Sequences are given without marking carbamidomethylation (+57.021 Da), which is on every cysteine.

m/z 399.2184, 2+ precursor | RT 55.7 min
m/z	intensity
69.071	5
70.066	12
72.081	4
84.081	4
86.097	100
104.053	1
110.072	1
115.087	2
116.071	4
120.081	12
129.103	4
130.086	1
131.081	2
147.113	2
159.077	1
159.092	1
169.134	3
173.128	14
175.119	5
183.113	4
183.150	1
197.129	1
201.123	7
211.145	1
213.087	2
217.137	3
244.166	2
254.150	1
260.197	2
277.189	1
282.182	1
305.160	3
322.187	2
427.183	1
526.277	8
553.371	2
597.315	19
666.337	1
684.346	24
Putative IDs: {"ISAGFFR": 0.99}
Modifications: none; Theoretical neutral mass: 796.4232 Da; Share of listed intensity explained: 77%; Cleavages seen: 5 of 6; Observed mass: 796.422 Da; Residues whose order the peaks leave open: G4-F5
Fragment matches: y1 175.119 | y2 322.187 | y4 526.277 | y5 597.315 | y6 684.346 | b2 201.123 | y2-NH3 305.160 | y6-H2O 666.337 | b2-H2O 183.113 | b3-H2O 254.150 | a2 173.128 | a3 244.166 | int. SA-CO 131.081 | int. SA 159.077 | imm. L/I 86.097 | imm. F 120.081

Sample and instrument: Species: Methylocystis hydrogenophila. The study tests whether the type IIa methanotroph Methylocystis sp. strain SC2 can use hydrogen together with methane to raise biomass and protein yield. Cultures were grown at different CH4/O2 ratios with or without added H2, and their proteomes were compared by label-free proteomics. The sample: strain: SC2; material: cells. For digestion, trypsin was used. MS/MS acquired on Q Exactive.